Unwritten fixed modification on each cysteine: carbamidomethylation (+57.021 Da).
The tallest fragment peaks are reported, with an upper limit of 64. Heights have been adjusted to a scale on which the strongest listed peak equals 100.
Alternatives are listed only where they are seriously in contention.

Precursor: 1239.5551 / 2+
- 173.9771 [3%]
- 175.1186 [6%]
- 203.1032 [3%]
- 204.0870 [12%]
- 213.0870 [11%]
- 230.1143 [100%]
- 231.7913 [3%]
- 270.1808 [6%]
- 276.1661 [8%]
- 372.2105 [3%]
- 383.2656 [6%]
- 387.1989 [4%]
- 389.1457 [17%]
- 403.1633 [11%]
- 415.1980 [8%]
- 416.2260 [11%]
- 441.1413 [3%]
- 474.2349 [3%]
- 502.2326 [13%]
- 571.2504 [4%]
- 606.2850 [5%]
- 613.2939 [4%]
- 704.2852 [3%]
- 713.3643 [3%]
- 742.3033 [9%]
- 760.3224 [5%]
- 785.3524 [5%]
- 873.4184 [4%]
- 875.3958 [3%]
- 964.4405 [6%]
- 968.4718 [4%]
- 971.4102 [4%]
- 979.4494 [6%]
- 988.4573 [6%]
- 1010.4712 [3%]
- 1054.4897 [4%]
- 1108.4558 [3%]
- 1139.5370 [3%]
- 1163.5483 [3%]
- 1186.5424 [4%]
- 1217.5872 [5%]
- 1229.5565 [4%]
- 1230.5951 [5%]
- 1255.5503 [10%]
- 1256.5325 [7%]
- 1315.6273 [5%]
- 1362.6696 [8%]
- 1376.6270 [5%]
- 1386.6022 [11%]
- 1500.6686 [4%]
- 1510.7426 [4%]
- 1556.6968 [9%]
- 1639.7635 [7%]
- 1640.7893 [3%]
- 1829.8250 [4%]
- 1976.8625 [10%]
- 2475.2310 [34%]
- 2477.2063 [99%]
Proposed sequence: DVMGVFSDAGLMFESNTAGGTDTR
Assignment confidence: very likely
Competing matches: none
Mods: none | Calculated mass: 2477.0839 Da | Explained intensity: 17% | Neutral mass: 2477.096 Da | Order taken from the database: D1-G4, F6-A9, G10-L11, F13-E14, S15-A18, G19-D22
Marked peaks:
175.1186	y1
276.1661	y2
403.1633	b4
474.2349	y4-18
502.2326	b5
606.2850	y6
979.4494	y10
1255.5503	y12
1386.6022	y13
1556.6968	y15
1976.8625	y19

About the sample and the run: Biological source: Danio rerio. The study asks how Notch signaling affects bone regeneration after mandibular injury in zebrafish, using pharmacological Notch inhibition and conditional transgenic Notch stimulation. Proteomics of the regenerating mandible tissue was used to examine how Notch shapes the metabolic landscape of the callus. Sample details: material: regenerating mandible tissue. Cleaved with trypsin. The mass spectrometer was Q Exactive HF. Peaks come from MaxQuant's processed lists, in which most multiply charged fragments are given as 1+.